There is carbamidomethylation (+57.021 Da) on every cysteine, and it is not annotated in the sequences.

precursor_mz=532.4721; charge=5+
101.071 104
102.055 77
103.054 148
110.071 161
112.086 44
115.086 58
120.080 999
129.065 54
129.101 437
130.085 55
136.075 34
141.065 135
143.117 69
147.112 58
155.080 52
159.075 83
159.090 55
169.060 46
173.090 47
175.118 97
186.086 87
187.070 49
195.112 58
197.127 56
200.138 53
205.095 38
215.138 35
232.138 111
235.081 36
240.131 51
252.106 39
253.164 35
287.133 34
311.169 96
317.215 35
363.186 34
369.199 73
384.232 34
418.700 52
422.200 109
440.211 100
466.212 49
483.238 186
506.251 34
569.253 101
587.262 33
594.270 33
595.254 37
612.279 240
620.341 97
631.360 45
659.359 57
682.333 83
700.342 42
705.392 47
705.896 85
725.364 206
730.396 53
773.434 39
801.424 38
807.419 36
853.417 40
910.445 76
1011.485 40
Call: EAKEELFNLRFQAATGQLENHGR
Certainty: near certain
Other possibilities: nothing close
Precursor error: -2.6 ppm; Explained intensity: 64%; Cleavages seen: 11 of 22; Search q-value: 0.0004; Residues the ladder does not order: E1-E5, F7-A14
Peaks accounted for: {"imm. Q": 101.071, "a1": 102.055, "imm. H": 110.071, "imm. R-NH3": 112.086, "imm. F": 120.080, "int(TG-H2O)": 141.065, "int(TG)": 159.075, "a2": 173.090, "y1": 175.118, "int(GQ)": 186.086, "int(AK)": 200.138, "y2": 232.138, "int(NH)": 252.106, "int(TGQ)": 287.133, "b3-H2O": 311.169, "y6++": 363.186, "y3": 369.199, "int(NLR)": 384.232, "y7-NH3++": 418.700, "b4-H2O": 440.211, "y4-NH3": 466.212, "y4": 483.238, "y9++": 506.251, "b5-H2O": 569.253, "b5": 587.262, "y5-H2O": 594.270, "y5-NH3": 595.254, "y5": 612.279, "b6-H2O": 682.333, "b6": 700.342, "y6": 725.364, "y7": 853.417, "y8": 910.445, "y9": 1011.485}

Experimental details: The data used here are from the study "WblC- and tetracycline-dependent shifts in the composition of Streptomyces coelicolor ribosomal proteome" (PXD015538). Taxon: Streptomyces coelicolor A3(2). Recorded for this sample: strain: A3(2); material: 70S ribosome fraction; genotype: wblC deletion mutant; treatment: tetracycline; dose: 0.25 µg/ml; time: 2 h. Enzymatic digestion was performed using trypsin. The measurements used Q Exactive as the mass spectrometer and HCD for fragmentation.